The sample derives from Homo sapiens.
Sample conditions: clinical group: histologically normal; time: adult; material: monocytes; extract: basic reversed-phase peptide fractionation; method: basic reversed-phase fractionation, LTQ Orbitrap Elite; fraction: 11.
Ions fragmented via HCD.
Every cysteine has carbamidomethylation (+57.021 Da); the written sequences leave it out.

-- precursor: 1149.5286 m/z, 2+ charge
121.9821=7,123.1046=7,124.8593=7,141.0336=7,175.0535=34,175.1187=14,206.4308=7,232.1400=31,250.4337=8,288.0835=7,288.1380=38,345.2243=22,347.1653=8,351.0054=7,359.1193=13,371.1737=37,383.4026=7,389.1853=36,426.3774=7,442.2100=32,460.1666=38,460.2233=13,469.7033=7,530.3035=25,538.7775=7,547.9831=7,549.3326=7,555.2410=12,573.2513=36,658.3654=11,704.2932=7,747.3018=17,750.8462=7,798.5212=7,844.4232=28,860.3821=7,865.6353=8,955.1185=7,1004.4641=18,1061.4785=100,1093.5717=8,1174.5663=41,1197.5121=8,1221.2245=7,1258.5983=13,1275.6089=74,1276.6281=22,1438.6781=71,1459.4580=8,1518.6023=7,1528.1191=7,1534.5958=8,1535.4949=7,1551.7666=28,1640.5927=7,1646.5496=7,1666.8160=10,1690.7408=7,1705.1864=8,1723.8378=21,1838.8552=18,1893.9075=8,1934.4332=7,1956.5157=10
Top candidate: [Carbamyl]-MLTADGDLYTLGCGEQGQLGR (confidence 0.99)
Formula: C94H152N28O35S2; Calculated monoisotopic mass: 2297.0416 Da; Precursor mass error: +0.4 ppm; Source protein: Regulator of chromosome condensation (RCC1, P18754); Protein positions: 186-206; Taxon: Homo sapiens; Precursor neutral mass: 2297.043 Da; Order not fixed by the main ion series: G6-D7, G14-E15, G17-Q18
Annotated peaks:
121.9821=7 <?>,123.1046=7 <?>,124.8593=7 <?>,141.0336=7 <?>,175.0535=34 <b1>,175.1187=14 <y1>,206.4308=7 <?>,232.1400=31 <y2>,250.4337=8 <?>,288.0835=7 <int DGD>,288.1380=38 <b2>,345.2243=22 <y3>,347.1653=8 <?>,351.0054=7 <?>,359.1193=13 <int ADGD>,371.1737=37 <b3-H2O>,383.4026=7 <?>,389.1853=36 <b3>,426.3774=7 <?>,442.2100=32 <b4-H2O>,460.1666=38 <?>,460.2233=13 <b4>,469.7033=7 <?>,530.3035=25 <y5>,538.7775=7 <?>,547.9831=7 <?>,549.3326=7 <?>,555.2410=12 <?>,573.2513=36 <?>,658.3654=11 <y6>,704.2932=7 <?>,747.3018=17 <b7>,750.8462=7 <?>,798.5212=7 <?>,844.4232=28 <y8>,860.3821=7 <b8>,865.6353=8 <?>,955.1185=7 <?>,1004.4641=18 <y9>,1061.4785=100 <y10>,1093.5717=8 <?>,1174.5663=41 <y11>,1197.5121=8 <?>,1221.2245=7 <?>,1258.5983=13 <y12-NH3>,1275.6089=74 <y12>,1276.6281=22 <?>,1438.6781=71 <y13>,1459.4580=8 <?>,1518.6023=7 <?>,1528.1191=7 <?>,1534.5958=8 <?>,1535.4949=7 <?>,1551.7666=28 <y14>,1640.5927=7 <?>,1646.5496=7 <?>,1666.8160=10 <?>,1690.7408=7 <?>,1705.1864=8 <?>,1723.8378=21 <y16>,1838.8552=18 <y17>,1893.9075=8 <?>,1934.4332=7 <?>,1956.5157=10 <?>